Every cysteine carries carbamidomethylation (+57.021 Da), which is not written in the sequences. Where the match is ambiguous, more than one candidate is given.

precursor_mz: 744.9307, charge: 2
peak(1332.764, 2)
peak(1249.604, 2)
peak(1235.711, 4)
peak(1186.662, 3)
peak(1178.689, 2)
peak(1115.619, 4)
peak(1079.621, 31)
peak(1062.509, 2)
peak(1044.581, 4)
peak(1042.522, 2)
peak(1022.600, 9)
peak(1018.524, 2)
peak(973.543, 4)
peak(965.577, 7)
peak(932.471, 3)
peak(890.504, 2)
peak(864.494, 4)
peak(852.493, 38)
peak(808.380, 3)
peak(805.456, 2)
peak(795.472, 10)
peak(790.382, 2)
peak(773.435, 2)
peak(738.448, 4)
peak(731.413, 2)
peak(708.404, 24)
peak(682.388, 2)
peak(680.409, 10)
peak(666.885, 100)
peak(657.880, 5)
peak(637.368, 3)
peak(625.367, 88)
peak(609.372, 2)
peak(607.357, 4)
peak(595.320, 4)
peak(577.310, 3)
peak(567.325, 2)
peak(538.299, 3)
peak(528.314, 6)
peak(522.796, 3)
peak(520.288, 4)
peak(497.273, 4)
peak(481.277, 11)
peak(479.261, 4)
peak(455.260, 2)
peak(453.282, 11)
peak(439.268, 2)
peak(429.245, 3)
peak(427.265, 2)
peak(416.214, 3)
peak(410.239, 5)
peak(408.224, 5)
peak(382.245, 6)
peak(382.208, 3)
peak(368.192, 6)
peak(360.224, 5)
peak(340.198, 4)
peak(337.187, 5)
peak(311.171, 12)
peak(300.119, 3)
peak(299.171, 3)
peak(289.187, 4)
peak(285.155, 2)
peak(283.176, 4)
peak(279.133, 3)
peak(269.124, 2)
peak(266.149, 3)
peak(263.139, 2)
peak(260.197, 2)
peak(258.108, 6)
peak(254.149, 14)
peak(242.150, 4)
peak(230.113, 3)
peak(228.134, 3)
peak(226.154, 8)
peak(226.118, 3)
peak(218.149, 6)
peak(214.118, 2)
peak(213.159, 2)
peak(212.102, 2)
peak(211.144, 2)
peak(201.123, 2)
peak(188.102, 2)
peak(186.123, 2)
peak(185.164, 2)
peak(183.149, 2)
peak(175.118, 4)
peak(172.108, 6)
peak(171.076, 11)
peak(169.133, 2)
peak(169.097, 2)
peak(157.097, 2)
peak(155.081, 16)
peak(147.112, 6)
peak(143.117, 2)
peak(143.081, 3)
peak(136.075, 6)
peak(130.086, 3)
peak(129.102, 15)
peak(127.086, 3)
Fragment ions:
  147.11 y1 +K
  218.15 y2 +A
  289.19 y3 +A
  360.22 y4 +A
  528.31 y6 +PA
  625.37 y7 +P
  738.45 y8 +I
  795.47 y9 +G
  852.49 y10 +G
  965.58 y11 +L
  1022.60 y12 +G
  1079.62 y13 +G
  1178.69 y14 +V
  1235.71 y15 +G
  1332.76 y16 +P
  666.89 y16++
  157.10 b2 +GV
  254.15 b3 +P
  311.17 b4 +G
  410.24 b5 +V
  637.37 b8 +GGL
  864.49 b11 +GGI
  130.09 y1-NH3
  201.12 y2-NH3
  129.10 a2
  226.15 a3
  283.18 a4
  382.25 a5
  609.37 a8
  127.09 int(PG-CO)
  143.08 int(AA)
  155.08 int(PG)
  169.10 int(PA)
  183.15 int(IP-CO)
  211.14 int(IP)
  214.12 int(GVG)
  228.13 int(GGL)
  266.15 int(PPA)
  285.16 int(GGLG)
  337.19 int(PPAA)
  368.19 int(PGVGG)
  382.21 int(PAAAA)
  408.22 int(PPAAA)
  479.26 int(PPAAAA)
  481.28 int(PGVGGL)
Ranked matches:
- GVPGVGGLGGIPPAAAAK, probability 0.99
PTMs: none; Formula: C67H113N19O19; Calculated monoisotopic mass: 1487.8460 Da; Mass error: +0.6 ppm; Source protein: Elastin (ELN, P15502); Species: Homo sapiens; Order not shown by the fragments: G1-V2, P13-A14

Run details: The sample material stems from Homo sapiens. The protease here was trypsin. Instrument used: Orbitrap Fusion Lumos. Fragmentation used: HCD.